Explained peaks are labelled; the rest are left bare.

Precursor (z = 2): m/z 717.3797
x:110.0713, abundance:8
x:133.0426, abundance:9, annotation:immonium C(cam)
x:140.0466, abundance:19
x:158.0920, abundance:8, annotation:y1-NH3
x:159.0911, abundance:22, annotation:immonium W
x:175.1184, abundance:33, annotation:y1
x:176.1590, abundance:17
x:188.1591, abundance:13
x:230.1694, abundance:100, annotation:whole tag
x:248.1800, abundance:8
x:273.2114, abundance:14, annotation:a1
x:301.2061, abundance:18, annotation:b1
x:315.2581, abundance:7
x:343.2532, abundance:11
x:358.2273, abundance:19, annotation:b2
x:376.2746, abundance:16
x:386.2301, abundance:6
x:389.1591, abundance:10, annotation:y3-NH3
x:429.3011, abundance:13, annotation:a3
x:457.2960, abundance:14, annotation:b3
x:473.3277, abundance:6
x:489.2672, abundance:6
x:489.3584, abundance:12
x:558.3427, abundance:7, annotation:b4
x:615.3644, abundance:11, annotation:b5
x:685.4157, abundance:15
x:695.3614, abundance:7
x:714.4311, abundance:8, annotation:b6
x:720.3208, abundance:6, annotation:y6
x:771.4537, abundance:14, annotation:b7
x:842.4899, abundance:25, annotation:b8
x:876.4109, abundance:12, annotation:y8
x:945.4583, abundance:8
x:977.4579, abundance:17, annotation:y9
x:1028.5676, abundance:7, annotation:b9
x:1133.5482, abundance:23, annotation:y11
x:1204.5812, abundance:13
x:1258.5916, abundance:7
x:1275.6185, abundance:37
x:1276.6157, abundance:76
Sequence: [+229.1629]-AGVTGVGAWC[+57.0215]AR (very high)
Modified residues: a TMT 6/10/11-plex tag on the N-terminus and carbamidomethylation on C10
Chemical formula: C59[13C]4H101N18[15N]O17S
Theoretical neutral mass: 1432.7448 Da
Explained intensity: 57%
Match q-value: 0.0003
From protein: F5/8 type C domain-containing protein (NEMVEDRAFT_v1g86962, A7RMG0)
Protein positions: 45-56

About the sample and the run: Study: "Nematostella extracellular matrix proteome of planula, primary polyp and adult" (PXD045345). Source species: Nematostella vectensis. Experimental condition: material: decellularized mesoglea (extracellular matrix). The digesting enzyme was trypsin. Data were collected on Q Exactive.